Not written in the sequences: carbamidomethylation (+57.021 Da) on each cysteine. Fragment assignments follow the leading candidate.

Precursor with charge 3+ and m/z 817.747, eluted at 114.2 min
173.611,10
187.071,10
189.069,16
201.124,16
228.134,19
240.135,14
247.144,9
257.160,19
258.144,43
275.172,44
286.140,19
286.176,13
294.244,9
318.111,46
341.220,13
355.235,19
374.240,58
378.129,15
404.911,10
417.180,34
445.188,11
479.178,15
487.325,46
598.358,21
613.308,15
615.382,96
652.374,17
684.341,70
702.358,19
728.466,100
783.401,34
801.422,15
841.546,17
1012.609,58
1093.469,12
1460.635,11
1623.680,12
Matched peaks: [(187.071, "int. GE"), (189.069, "b2"), (201.124, "int. VT"), (228.134, "int. NL"), (247.144, "int. VF"), (257.160, "y2-H2O"), (258.144, "y2-NH3"), (275.172, "y2"), (286.140, "int. GEV"), (286.176, "int. TIA"), (318.111, "b3"), (341.220, "int. NLI"), (355.235, "int. LIQ"), (374.240, "y3"), (378.129, "int. FDD"), (417.180, "b4"), (445.188, "int. CGNL"), (479.178, "int. FDDT"), (487.325, "y4"), (598.358, "y5-NH3"), (613.308, "b6-H2O"), (615.382, "y5"), (684.341, "b7-H2O"), (702.358, "b7"), (728.466, "y6"), (783.401, "b8-H2O"), (801.422, "b8"), (841.546, "y7"), (1012.609, "y9")]
Candidate: MGEVTIAVFDDTCGNLIQIVQK [0.99]
Modified residues: only the fixed ones; Formula: C106H175N27O35S2; Calculated monoisotopic mass: 2450.2185 Da; Matched intensity: 91%; Bond coverage: 12 of 21; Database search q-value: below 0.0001; Taxon: Bacillus subtilis; Residues the ladder does not order: M1-G2, T5-A7, F9-C13, G14-N15, Q21-K22

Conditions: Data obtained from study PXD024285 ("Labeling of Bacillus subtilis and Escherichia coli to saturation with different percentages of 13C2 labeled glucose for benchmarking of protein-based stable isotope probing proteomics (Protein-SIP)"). Organisms in this study: Escherichia coli and Bacillus subtilis subsp. subtilis 6051-HGW. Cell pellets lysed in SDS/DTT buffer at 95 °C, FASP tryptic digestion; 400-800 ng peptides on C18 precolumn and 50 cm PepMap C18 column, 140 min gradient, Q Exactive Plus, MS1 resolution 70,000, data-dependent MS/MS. Experimental condition: strain: ATCC 6051; material: cells; medium: Bacillus minimal medium with glucose; treatment: glucose-2-13C labeling; dose: 0% 13C2 glucose (natural abundance). Protease used: trypsin. Spectra from Q Exactive Plus, fragmentation method HCD.